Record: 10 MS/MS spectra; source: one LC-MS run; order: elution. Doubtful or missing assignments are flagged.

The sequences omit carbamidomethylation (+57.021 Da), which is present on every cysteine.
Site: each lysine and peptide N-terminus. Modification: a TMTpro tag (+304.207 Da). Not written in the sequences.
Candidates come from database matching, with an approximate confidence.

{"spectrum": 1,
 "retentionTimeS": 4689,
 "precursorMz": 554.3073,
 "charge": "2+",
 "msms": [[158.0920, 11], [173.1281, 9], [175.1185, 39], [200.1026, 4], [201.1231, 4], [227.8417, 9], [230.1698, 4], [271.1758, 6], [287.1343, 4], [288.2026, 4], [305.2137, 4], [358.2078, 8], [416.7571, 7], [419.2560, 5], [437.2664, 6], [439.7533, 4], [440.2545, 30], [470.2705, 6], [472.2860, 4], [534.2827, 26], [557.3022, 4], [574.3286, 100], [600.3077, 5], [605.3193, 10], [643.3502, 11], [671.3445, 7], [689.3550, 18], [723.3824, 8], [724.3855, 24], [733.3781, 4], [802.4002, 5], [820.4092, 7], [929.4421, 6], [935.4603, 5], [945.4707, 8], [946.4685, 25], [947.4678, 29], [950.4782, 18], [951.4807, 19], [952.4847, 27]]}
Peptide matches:
1. NN(deam)AQSIR (99%)
Peak assignments: 158.0920 -> y1-NH3; 173.1281 -> internal SI-CO; 175.1185 -> y1; 200.1026 -> internal AQ; 201.1231 -> internal SI; 271.1758 -> y2-NH3; 287.1343 -> internal AQS; 288.2026 -> y2; 305.2137 -> cleaved tag; 358.2078 -> y3-NH3; 419.2560 -> b1; 534.2827 -> b2; 557.3022 -> y5-NH3; 574.3286 -> y5; 605.3193 -> b3; 671.3445 -> y6-H2O; 689.3550 -> y6; 733.3781 -> b4; 802.4002 -> b5-H2O; 820.4092 -> b5

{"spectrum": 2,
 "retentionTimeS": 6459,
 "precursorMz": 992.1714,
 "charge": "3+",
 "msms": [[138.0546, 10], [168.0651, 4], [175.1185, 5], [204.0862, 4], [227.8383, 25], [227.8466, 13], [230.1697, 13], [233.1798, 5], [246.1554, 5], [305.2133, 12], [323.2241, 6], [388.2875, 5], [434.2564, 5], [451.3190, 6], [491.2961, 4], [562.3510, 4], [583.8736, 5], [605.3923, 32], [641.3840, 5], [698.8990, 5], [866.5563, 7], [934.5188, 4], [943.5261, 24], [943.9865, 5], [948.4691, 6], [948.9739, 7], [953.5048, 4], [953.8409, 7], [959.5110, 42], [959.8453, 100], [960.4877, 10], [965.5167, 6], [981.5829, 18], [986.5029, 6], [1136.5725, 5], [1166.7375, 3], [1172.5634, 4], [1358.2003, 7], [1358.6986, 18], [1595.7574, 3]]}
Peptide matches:
1. EKN(deam)GS(ph)EEDDDEKPGK (90%)
Peak assignments: 305.2133 -> cleaved tag; 434.2564 -> b1; 451.3190 -> y1; 491.2961 -> b3++; 583.8736 -> y5++; 605.3923 -> y3; 641.3840 -> y6++; 698.8990 -> y7++; 866.5563 -> b2; 948.4691 -> y12-H3PO4++; 948.9739 -> y12-H3PO4++ isotope; 959.5110 -> precursor-H3PO4+++; 959.8453 -> precursor-H3PO4+++ isotope; 981.5829 -> b3; 986.5029 -> precursor-NH3+++; 1136.5725 -> b12-H3PO4++; 1166.7375 -> y5; 1595.7574 -> b9-H3PO4

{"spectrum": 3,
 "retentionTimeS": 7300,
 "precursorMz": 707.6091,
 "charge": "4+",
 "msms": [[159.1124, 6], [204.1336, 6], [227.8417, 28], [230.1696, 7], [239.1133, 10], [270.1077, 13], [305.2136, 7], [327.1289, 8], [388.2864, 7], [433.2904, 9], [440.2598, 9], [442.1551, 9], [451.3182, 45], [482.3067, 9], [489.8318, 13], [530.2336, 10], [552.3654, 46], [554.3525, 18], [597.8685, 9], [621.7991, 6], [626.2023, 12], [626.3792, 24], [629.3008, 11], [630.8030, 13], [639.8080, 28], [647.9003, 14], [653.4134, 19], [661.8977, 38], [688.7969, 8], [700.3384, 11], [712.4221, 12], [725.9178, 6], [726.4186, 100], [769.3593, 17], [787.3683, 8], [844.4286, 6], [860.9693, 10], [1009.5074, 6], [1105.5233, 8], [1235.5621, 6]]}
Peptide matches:
1. KAGLESGAEPGDGDS(ph)DTTK (99%)
Peak assignments: 270.1077 -> internal PGD; 305.2136 -> cleaved tag; 327.1289 -> internal PGDG; 433.2904 -> b3++; 442.1551 -> internal PGDGD; 451.3182 -> y1; 489.8318 -> b4++; 552.3654 -> y2; 554.3525 -> b5++; 597.8685 -> b6++; 626.3792 -> b7++; 639.8080 -> y10-H3PO4++; 653.4134 -> y3; 661.8977 -> b8++; 688.7969 -> y10++; 726.4186 -> b9++; 860.9693 -> b12++; 1009.5074 -> y7-H3PO4

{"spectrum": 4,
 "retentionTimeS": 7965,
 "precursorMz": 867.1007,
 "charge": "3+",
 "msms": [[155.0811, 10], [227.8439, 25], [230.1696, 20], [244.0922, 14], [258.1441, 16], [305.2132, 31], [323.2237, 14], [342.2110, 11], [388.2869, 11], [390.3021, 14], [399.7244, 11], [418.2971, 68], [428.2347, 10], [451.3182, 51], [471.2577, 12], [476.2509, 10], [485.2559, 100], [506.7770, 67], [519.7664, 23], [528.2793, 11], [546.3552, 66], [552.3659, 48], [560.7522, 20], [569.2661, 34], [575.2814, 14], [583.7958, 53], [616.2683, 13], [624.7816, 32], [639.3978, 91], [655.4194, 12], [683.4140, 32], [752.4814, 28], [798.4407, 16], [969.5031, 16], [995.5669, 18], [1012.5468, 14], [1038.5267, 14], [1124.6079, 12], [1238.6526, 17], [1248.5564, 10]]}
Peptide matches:
1. LCREAM(ox)RLQAGEETASHYR selected as M+1 (60%)
2. LSTTECVDAGGESHANNTK (10%)
Peak assignments under the best match: 305.2132 -> cleaved tag; 390.3021 -> a1; 418.2971 -> b1; 560.7522 -> y10++; 616.2683 -> y11-NH3++; 624.7816 -> y11++; 1248.5564 -> y11

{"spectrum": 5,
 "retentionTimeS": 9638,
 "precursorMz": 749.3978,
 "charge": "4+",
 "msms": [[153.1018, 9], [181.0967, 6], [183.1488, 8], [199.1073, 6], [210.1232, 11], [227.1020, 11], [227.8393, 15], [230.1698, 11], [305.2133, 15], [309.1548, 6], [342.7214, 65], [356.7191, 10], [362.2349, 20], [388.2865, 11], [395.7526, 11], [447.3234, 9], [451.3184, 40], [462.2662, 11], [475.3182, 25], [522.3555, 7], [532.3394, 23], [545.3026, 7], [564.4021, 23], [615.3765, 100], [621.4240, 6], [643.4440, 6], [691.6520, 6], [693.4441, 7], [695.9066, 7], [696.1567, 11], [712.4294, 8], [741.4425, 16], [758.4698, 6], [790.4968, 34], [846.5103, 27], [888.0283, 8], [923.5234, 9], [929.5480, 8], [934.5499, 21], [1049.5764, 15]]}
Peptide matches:
1. GIGT(ph)PPNT(ph)TPIKN(deam)GSPEIK (90%)
Peak assignments: 181.0967 -> internal TP-H2O; 199.1073 -> internal TP; 227.1020 -> internal PE; 305.2133 -> cleaved tag; 309.1548 -> internal PPN; 362.2349 -> b1; 395.7526 -> y4++; 447.3234 -> a2; 451.3184 -> y1; 475.3182 -> b2; 532.3394 -> b3; 564.4021 -> y2; 615.3765 -> b4-H3PO4; 643.4440 -> internal PIK; 693.4441 -> y3; 712.4294 -> b5-H3PO4; 741.4425 -> y8++; 758.4698 -> internal PIKN(deam); 790.4968 -> y4; 846.5103 -> y10++; 888.0283 -> y11-H2O++; 923.5234 -> b7-H3PO4; 934.5499 -> y6; 1049.5764 -> y7

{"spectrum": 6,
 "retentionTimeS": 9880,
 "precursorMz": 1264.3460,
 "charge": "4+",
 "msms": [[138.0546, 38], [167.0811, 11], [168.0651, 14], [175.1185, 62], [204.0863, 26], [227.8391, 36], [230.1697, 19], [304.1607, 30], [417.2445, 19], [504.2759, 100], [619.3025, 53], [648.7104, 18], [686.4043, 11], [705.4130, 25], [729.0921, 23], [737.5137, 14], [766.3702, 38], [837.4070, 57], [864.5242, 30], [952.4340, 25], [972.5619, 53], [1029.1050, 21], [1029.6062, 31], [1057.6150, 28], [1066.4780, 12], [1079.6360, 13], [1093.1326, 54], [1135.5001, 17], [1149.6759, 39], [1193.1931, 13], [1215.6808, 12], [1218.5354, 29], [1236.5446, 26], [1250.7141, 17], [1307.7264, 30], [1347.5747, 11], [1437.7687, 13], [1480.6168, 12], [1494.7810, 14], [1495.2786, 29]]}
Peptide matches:
1. KKLSGEGDTDLGALSNDGSDDGPSVM(ox)DETS(ph)NDAFDSLER selected as M+1 (90%)
2. KKLSGEGDTDLGALSNDGSDDGPSVM(ox)DET(ph)SNDAFDSLER selected as M+1 (5%)
Peak assignments under the best match: 175.1185 -> y1; 304.1607 -> y2; 417.2445 -> y3; 504.2759 -> y4; 619.3025 -> y5; 648.7104 -> b10+++; 686.4043 -> b11+++; 705.4130 -> b12+++; 729.0921 -> b13+++; 737.5137 -> b1; 766.3702 -> y6; 837.4070 -> y7; 864.5242 -> b8++; 952.4340 -> y8; 972.5619 -> b10++; 1029.1050 -> b11++; 1029.6062 -> b11++ isotope; 1057.6150 -> b12++; 1066.4780 -> y9; 1093.1326 -> b13++; 1135.5001 -> y10-H3PO4; 1149.6759 -> b14++; 1193.1931 -> b15++; 1236.5446 -> y11-H3PO4; 1307.7264 -> b17++; 1480.6168 -> y13-H3PO4; 1494.7810 -> b21++; 1495.2786 -> b21++ isotope

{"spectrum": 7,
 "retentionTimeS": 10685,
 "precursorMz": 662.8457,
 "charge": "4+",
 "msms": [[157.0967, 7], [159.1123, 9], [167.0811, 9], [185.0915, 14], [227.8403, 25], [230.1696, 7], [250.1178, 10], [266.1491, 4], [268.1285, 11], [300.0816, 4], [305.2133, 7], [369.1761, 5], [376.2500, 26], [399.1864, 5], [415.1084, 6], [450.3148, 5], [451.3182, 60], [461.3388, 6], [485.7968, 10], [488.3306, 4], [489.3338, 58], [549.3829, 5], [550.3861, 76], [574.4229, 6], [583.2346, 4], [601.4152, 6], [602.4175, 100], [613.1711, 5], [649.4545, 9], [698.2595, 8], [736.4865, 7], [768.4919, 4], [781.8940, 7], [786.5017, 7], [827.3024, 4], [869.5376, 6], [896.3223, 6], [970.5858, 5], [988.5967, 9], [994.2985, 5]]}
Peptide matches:
1. AIIPSTTPS(ph)VDSDDESVVK (40%)
2. AIIPSTTPSVDS(ph)DDESVVK (30%)
3. AIIPSTT(ph)PSVDSDDESVVK (15%)
4. AIIPST(ph)TPSVDSDDESVVK (5%)
Peak assignments under the best match: 157.0967 -> internal PS-CO; 167.0811 -> internal PS-H2O; 185.0915 -> internal PS; 305.2133 -> cleaved tag; 376.2500 -> b1; 451.3182 -> y1; 461.3388 -> a2; 489.3338 -> b2; 550.3861 -> y2; 574.4229 -> a3; 602.4175 -> b3; 649.4545 -> y3; 736.4865 -> y4; 768.4919 -> b5-H2O; 781.8940 -> y12-H3PO4++; 786.5017 -> b5; 869.5376 -> b6-H2O; 970.5858 -> b7-H2O; 988.5967 -> b7

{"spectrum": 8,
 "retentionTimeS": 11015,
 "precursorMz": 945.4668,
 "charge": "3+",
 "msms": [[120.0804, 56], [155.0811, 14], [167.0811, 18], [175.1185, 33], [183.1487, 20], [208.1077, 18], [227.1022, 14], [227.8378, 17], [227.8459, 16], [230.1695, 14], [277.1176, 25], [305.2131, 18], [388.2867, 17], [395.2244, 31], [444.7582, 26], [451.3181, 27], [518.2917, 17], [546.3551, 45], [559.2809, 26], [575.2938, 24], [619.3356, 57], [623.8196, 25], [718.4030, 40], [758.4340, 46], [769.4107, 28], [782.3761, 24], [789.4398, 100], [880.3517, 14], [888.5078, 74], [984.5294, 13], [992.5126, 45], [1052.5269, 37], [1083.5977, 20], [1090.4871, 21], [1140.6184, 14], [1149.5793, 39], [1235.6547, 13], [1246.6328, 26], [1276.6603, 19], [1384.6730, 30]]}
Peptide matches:
1. QADVAVFEAVSS(ph)PPPADLCHALR (80%)
2. QADVAVFEAVS(ph)SPPPADLCHALR (10%)
Peak assignments under the best match: 120.0804 -> imm(F); 175.1185 -> y1; 277.1176 -> internal FE; 305.2131 -> cleaved tag; 575.2938 -> y10++; 619.3356 -> b3; 623.8196 -> y11++; 718.4030 -> b4; 769.4107 -> y6; 789.4398 -> b5; 888.5078 -> b6; 1052.5269 -> y9; 1149.5793 -> y10; 1235.6547 -> b9; 1246.6328 -> y11

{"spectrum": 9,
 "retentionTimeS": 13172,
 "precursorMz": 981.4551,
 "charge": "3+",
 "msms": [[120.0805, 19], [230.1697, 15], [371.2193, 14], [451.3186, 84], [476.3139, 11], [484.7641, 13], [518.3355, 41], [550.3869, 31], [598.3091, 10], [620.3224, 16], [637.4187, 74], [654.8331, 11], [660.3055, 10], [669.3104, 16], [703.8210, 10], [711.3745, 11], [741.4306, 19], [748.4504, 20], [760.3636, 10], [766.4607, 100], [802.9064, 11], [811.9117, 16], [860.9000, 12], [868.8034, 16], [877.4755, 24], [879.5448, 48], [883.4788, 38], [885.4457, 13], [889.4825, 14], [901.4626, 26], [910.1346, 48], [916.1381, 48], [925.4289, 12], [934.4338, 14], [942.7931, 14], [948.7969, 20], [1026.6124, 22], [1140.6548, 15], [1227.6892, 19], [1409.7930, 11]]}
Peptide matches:
1. GRPGS(ph)GTS(ph)GVDS(ph)LSNFIESVK (55%)
2. GRPGS(ph)GT(ph)SGVDS(ph)LSNFIESVK (25%)
3. GRPGS(ph)GTS(ph)GVDSLS(ph)NFIESVK (5%)
Peak assignments under the best match: 120.0805 -> imm(F); 371.2193 -> b5-H3PO4++; 451.3186 -> y1; 518.3355 -> b2; 550.3869 -> y2; 637.4187 -> y3; 669.3104 -> b11-H3PO4++; 741.4306 -> b5-H3PO4; 748.4504 -> y4-H2O; 766.4607 -> y4; 879.5448 -> y5; 948.7969 -> precursor-H3PO4+++; 1026.6124 -> y6; 1140.6548 -> y7; 1227.6892 -> y8; 1409.7930 -> y10-H3PO4

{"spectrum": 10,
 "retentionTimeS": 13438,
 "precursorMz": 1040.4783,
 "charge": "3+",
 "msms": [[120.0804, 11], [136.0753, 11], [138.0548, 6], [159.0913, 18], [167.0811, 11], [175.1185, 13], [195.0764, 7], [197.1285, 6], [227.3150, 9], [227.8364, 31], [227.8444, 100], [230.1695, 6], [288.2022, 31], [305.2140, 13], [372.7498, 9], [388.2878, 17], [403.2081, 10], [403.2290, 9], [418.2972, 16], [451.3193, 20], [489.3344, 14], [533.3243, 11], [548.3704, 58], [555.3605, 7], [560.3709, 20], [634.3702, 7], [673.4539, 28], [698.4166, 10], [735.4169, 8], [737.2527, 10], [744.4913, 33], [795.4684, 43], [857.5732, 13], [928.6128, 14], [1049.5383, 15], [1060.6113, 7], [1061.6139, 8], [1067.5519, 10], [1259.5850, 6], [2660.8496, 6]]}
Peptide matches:
1. IDTTSSASWVAGS(ph)FS(ph)PVS(ph)PPVVDLR (45%)
2. IDTTS(ph)SASWVAGSFS(ph)PVS(ph)PPVVDLR (15%)
3. IDTTSS(ph)ASWVAGSFS(ph)PVS(ph)PPVVDLR (5%)
Peak assignments under the best match: 120.0804 -> imm(F); 159.0913 -> imm(W); 175.1185 -> y1; 288.2022 -> y2; 305.2140 -> cleaved tag; 403.2290 -> y3; 418.2972 -> b1; 533.3243 -> b2; 634.3702 -> b3; 698.4166 -> y6; 735.4169 -> b4; 795.4684 -> y7; 1049.5383 -> b8-H2O; 1060.6113 -> y10-H3PO4; 1061.6139 -> y10-H3PO4 isotope; 1067.5519 -> b8

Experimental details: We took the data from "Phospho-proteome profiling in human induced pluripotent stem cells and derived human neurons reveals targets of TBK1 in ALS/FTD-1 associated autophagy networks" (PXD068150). The origin of the sample is Homo sapiens. Conditions of this sample: method: TMTpro 18-plex, Orbitrap HCD MS2. Proteolysis: trypsin. Fragmented by HCD.